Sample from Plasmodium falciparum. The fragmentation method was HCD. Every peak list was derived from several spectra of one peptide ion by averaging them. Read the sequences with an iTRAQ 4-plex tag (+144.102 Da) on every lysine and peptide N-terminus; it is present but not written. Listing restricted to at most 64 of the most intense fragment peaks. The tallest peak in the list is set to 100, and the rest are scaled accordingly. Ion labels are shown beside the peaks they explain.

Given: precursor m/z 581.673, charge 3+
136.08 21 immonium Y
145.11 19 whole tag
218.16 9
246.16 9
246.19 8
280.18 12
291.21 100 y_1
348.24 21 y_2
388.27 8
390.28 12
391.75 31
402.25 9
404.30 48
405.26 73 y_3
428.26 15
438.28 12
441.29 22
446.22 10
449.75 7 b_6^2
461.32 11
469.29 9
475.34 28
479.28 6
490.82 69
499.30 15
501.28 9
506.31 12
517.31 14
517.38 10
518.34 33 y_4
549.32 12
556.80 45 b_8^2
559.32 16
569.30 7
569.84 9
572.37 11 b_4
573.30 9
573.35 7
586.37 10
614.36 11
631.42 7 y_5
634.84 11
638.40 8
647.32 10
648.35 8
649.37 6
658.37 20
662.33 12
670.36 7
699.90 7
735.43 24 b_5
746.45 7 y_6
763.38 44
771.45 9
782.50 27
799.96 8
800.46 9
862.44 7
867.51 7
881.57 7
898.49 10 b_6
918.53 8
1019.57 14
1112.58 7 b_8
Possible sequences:
* RSALYYVDLIGGK: confident
Theoretical neutral mass: 1741.9970 Da | Intensity explained: 36% | Residues the ladder does not order: R1-L4